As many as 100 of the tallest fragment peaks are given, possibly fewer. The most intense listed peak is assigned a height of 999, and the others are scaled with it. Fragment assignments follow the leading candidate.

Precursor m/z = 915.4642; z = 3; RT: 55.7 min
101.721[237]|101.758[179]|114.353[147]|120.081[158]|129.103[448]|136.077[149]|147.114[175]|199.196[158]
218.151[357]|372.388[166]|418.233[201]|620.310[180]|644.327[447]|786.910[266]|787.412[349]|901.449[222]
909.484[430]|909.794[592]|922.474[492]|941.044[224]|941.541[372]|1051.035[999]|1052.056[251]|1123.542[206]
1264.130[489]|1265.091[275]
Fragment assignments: [(147.114, "y1"), (218.151, "y2"), (418.233, "y4"), (644.327, "y6"), (901.449, "y8"), (786.910, "b14++"), (922.474, "b17++"), (1051.035, "b19++"), (1264.130, "b23++"), (129.103, "y1-H2O"), (909.794, "precursor-NH3+++"), (136.077, "imm(Y)"), (787.412, "b14++ iso1")]
Rank 1: QRVDLVAREVYGADGVDWAPEAEAK
Match confidence: 0.90
Matched intensity: 64%
Protein: Formate--tetrahydrofolate ligase (fhs, A0A8S0VVP6)
Residues: 474-498
Taxon: Acididesulfobacillus acetoxydans
Neutral mass: 2743.371 Da
Order taken from the database: Q1-D14, G15-D17, W18-A19, P20-E21, A22-E23

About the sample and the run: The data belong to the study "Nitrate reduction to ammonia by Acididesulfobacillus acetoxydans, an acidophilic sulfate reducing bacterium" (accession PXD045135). Source species: Acididesulfobacillus acetoxydans. Recorded for this sample: strain: DSM 29876; material: cells; medium: anoxic basal medium with glycerol and yeast extract; time: mid-exponential phase; treatment: sulfate as electron acceptor (20 mM sulfate). Protease: trypsin. Instrument = Orbitrap Exploris 480; fragmentation = HCD.